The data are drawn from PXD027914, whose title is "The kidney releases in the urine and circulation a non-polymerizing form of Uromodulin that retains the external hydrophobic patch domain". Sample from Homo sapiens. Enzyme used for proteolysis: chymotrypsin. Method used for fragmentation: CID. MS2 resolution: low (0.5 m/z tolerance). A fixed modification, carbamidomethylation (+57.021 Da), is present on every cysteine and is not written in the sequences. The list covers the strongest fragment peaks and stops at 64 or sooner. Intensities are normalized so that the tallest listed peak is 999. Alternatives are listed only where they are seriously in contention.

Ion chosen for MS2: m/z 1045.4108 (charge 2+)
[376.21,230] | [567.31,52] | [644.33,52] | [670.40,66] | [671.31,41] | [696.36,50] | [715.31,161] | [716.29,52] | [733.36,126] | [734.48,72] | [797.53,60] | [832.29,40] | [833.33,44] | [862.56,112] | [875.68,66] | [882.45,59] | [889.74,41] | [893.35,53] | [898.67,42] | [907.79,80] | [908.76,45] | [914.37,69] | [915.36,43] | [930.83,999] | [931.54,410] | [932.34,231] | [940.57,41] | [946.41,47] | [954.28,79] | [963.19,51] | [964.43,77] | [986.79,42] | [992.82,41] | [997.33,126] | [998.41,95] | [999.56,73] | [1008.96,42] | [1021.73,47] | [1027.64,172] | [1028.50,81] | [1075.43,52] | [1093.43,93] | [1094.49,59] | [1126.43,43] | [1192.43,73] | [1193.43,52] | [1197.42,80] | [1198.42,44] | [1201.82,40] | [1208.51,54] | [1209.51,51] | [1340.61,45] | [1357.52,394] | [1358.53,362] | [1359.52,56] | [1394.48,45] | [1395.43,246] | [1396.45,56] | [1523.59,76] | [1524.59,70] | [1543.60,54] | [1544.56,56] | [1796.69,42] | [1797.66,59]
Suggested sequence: SAMGEASVCAEDWESGEQF
Posterior probability: 99%
Modified residues: only the fixed ones
Precursor mass error: +1.4 ppm
Matched intensity: 38%
Bond coverage: 9 of 18
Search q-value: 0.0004
Neutral mass: 2088.807 Da
Residues the ladder does not order: S1-A6, S7-V8, S15-E17, Q18-F19
Annotation: y5 (567.31), y6 (696.36), b8-H2O (715.31), b8 (733.36), b8 13C (734.48), y7 (882.45), b9 (893.35), b10-H2O (946.41), b10 (964.43), y8 (997.33), y8 13C (998.41), b11-H2O (1075.43), b11 (1093.43), b11 13C (1094.49), y9 (1126.43), y10 (1197.42), y10 13C (1198.42), b12 (1208.51), b12 13C (1209.51), y11 (1357.52), y11 13C (1358.53), b13 (1394.48), b14 (1523.59), b14 13C (1524.59), y13 (1543.60), y13 13C (1544.56), b17 (1796.69)